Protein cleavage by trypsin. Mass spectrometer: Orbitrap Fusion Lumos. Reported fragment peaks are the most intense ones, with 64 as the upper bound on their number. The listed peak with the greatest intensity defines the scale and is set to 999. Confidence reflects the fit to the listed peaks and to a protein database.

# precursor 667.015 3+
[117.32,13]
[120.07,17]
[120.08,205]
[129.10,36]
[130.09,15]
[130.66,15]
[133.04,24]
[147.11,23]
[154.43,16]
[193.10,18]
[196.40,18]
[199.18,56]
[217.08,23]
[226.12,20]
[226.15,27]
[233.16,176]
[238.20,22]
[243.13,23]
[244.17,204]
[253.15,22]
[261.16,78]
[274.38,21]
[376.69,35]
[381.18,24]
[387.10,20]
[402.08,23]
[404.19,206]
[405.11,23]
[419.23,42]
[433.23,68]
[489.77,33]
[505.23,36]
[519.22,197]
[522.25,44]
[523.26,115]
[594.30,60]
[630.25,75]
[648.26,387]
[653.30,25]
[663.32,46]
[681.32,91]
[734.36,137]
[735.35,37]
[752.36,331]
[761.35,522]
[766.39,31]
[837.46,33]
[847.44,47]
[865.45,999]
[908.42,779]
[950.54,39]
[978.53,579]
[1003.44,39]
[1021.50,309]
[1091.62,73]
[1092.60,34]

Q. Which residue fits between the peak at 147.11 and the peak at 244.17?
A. The peaks are 97.06 apart, matching proline (P) with residue mass 97.05.

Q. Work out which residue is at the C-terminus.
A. Lysine, written K.

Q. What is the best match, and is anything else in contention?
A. VQSHAASALIIFIEDC[+57.0215]PK
Conf.: near certain, 99%

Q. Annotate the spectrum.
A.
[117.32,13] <?>
[120.07,17] <?>
[120.08,205] <immonium F>
[129.10,36] <y1-H2O>
[130.09,15] <y1-NH3>
[130.66,15] <?>
[133.04,24] <immonium C(cam)>
[147.11,23] <y1>
[154.43,16] <?>
[193.10,18] <?>
[196.40,18] <?>
[199.18,56] <?>
[217.08,23] <?>
[226.12,20] <?>
[226.15,27] <y2-H2O>
[233.16,176] <int IF-CO>
[238.20,22] <?>
[243.13,23] <int IE>
[244.17,204] <y2>
[253.15,22] <?>
[261.16,78] <int IF>
[274.38,21] <?>
[376.69,35] <b8++>
[381.18,24] <y6++>
[387.10,20] <int EDC[+57.0215]-H2O>
[402.08,23] <?>
[404.19,206] <y3>
[405.11,23] <int EDC[+57.0215]>
[419.23,42] <?>
[433.23,68] <b9++>
[489.77,33] <b10++>
[505.23,36] <?>
[519.22,197] <y4>
[522.25,44] <?>
[523.26,115] <b5>
[594.30,60] <b6>
[630.25,75] <y5-H2O>
[648.26,387] <y5>
[653.30,25] <?>
[663.32,46] <b7-H2O>
[681.32,91] <b7>
[734.36,137] <b8-H2O>
[735.35,37] <?>
[752.36,331] <b8>
[761.35,522] <y6>
[766.39,31] <?>
[837.46,33] <a9>
[847.44,47] <b9-H2O>
[865.45,999] <b9>
[908.42,779] <y7>
[950.54,39] <a10>
[978.53,579] <b10>
[1003.44,39] <?>
[1021.50,309] <y8>
[1091.62,73] <b11>
[1092.60,34] <?>